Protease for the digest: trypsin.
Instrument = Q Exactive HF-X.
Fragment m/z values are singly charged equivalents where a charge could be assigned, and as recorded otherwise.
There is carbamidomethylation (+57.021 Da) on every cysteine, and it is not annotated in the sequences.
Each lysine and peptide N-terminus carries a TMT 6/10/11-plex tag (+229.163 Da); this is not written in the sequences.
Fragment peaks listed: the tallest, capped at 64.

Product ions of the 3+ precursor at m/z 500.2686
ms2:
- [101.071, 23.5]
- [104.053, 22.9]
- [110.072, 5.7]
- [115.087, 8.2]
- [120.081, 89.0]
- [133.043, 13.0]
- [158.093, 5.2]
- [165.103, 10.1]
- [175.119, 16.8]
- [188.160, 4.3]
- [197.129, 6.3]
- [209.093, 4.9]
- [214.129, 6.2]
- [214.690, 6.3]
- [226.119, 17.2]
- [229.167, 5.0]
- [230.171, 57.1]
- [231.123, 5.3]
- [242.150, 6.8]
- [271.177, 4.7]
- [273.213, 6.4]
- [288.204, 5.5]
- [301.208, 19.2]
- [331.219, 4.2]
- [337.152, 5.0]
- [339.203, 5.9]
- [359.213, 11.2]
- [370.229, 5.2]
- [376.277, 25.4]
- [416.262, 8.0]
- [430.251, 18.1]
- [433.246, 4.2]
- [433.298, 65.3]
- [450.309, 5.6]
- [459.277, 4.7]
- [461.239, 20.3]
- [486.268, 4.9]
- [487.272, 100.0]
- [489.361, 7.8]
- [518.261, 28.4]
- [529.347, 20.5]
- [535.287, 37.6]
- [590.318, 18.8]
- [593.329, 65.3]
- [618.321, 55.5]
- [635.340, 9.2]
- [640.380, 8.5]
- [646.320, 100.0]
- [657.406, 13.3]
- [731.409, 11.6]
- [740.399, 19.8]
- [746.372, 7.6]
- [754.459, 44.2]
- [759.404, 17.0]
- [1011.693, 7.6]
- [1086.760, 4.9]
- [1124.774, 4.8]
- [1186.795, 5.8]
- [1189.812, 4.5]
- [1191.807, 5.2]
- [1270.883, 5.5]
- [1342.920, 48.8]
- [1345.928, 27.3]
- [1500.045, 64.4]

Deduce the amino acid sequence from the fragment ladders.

Precursor at m/z 500.2686 and 3+, hence neutral mass 1497.784 Da.

y series, C-terminal residue first, counted from water plus a proton (19.018):
y1 376.277: +357.259 = K(+229.16)
y2 433.298: +57.021 = G
y3 593.329: +160.031 = C(+57.02)
y4 740.399: +147.070 = F
Remainder from the last y ion to MH+: 758.39 = a gap, not read here

b ions, from the N-terminus, starting at a proton (1.007):
b1 301.208: +300.201 = A with the terminal +229.16
b2 461.239: +160.031 = C(+57.02)
b3 518.261: +57.022 = G
b4 646.320: +128.059 = Q
b5 759.404: +113.084 = L/I

The matched peptide is ACGQIFCGK, calculated mass 1497.784 Da. Note that the steps do not separate L from I.

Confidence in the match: firm, 99%
Peak labels: 101.071: imm. Q | 120.081: imm. F | 133.043: imm. C(cam) | 230.171: whole tag | 273.213: a1 | 301.208: b1 | 376.277: y1 | 433.246: a2 | 433.298: y2 | 461.239: b2 | 518.261: b3 | 593.329: y3 | 618.321: a4 | 646.320: b4 | 731.409: a5 | 740.399: y4 | 759.404: b5